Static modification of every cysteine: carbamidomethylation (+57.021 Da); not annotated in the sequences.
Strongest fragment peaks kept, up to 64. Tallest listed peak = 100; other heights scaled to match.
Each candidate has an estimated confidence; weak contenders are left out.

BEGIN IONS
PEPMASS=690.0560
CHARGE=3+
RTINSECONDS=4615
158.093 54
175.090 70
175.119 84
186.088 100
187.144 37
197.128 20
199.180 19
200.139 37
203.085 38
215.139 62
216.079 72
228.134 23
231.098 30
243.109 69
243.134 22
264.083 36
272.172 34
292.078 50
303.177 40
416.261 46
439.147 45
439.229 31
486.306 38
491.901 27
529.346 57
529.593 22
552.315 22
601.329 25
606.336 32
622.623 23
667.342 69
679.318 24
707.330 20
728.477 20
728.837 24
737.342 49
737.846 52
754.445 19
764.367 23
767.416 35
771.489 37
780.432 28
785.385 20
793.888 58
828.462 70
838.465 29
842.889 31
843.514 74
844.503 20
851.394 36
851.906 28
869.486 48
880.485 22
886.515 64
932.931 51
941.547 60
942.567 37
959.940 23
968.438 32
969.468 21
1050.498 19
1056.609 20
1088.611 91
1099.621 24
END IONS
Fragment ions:
- a2, 158.09
- y1, 175.12
- b2, 186.09
- b3, 243.11
- y2, 303.18
- y3, 416.26
- b5-H2O, 439.23
- y4, 529.35
- b6-H2O, 552.32
- y6, 771.49
- y7-NH3, 869.49
- b9-H2O, 880.49
- y7, 886.52
- y9, 1099.62
Peptide call: NAGLTILTNANVDAK[Carbamyl]LIQR (very likely)
Modifications: carbamylation on K15 | Mass error: +1.2 ppm | Bonds covered: 9 of 18 | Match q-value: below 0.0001 | Neutral mass: 2067.146 Da | Stretches of unproven order: N1-A2, L4-A10, N11-V12, A14-K15

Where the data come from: The sample derives from Dreissena polymorpha. Protease used: trypsin. Note that the instrument was Q Exactive HF.